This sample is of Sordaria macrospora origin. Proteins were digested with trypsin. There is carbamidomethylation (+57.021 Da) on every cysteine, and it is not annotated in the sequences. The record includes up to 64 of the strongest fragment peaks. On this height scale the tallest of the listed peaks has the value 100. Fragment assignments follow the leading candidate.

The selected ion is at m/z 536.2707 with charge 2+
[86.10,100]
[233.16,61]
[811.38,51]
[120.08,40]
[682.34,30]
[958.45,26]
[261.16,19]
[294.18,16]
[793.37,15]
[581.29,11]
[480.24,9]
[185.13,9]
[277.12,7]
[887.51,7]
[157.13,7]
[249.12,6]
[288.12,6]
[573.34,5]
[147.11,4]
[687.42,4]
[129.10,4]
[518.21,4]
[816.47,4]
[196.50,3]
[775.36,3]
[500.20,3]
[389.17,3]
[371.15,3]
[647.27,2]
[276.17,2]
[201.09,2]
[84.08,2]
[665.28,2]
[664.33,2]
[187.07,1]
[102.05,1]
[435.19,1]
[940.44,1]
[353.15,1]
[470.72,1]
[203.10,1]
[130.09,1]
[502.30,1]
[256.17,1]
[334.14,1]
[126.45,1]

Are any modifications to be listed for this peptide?
No, none to report.

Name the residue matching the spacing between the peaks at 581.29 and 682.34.
Measured gap 101.05 versus residue mass 101.05: a match to threonine (T).

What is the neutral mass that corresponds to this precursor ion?
With 1.00728 as the proton mass, (m/z − 1.00728) × 2 = 1070.527 Da.

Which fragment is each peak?
147.11 -> y1; 294.18 -> y2; 480.24 -> y4; 581.29 -> y5; 682.34 -> y6; 811.38 -> y7; 958.45 -> y8; 261.16 -> b2; 129.10 -> y1-H2O; 130.09 -> y1-NH3; 276.17 -> y2-H2O; 664.33 -> y6-H2O; 793.37 -> y7-H2O; 940.44 -> y8-H2O; 470.72 -> y8-H2O++; 233.16 -> a2; 187.07 -> GE internal; 203.10 -> TT internal; 249.12 -> FE-CO internal; 277.12 -> FE internal; 288.12 -> TGE internal; 334.14 -> GEF internal; 389.17 -> ETTG internal; 435.19 -> TGEF internal; 84.08 -> immonium K-NH3; 86.10 -> immonium L/I; 102.05 -> immonium E; 120.08 -> immonium F

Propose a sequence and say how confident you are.
  IFETTGEFK	0.99

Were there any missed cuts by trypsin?
Missed sites: 0.

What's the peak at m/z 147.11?
The m/z 147.11 peak is y1, meaning the last residue (K), charge 1+.

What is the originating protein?
Thioredoxin domain-containing protein (SMACR_04684, A0A8S8ZNI7), residues 42 to 50.